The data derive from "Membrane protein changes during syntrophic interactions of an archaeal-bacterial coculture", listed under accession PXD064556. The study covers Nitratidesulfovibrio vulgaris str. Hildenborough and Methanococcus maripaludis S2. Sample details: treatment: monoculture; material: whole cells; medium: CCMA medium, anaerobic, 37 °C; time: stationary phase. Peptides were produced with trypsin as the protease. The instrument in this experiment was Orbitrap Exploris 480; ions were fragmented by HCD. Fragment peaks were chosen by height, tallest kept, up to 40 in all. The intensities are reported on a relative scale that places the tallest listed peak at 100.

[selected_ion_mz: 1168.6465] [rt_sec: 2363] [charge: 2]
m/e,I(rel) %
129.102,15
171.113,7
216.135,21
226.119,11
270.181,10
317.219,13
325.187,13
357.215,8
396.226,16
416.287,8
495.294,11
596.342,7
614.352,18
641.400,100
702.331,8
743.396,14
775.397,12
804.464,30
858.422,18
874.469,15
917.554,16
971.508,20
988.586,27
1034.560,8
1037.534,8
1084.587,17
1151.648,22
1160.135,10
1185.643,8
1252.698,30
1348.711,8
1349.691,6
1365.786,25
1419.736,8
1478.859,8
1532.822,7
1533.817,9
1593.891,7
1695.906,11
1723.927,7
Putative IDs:
1. GIVSKEEDILTYALYPQVAVK (confidence 99%)
PTMs: none
Theoretical neutral mass: 2335.2675 Da
Precursor mass error: +4.7 ppm
Share of listed intensity explained: 89%
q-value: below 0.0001
Protein match: Pyruvate carboxylase subunit B (pycB, Q6M0D1)
Protein positions: 418-438
Precursor neutral mass: 2335.278 Da
Order taken from the database: G1-I2, K5-E6, P16-Q17, A19-K21
Assigned peaks:
y3	317.219
y4	416.287
y6	641.400
y7	804.464
y8	917.554
y9	988.586
y10	1151.648
y11	1252.698
y12	1365.786
y13	1478.859
y14	1593.891
b2	171.113
b3	270.181
b4	357.215
b6	614.352
b7	743.396
b8	858.422
b9	971.508
b10	1084.587
b11	1185.643
b12	1348.711
b13	1419.736
b14	1532.822
y1-18	129.102
b6-18	596.342
b19-17^2	1037.534
parent-17^2	1160.135
int. SK	216.135
int. PQ	226.119
int. PQV	325.187
int. PQVA	396.226
int. PQVAV	495.294
b14 13C	1533.817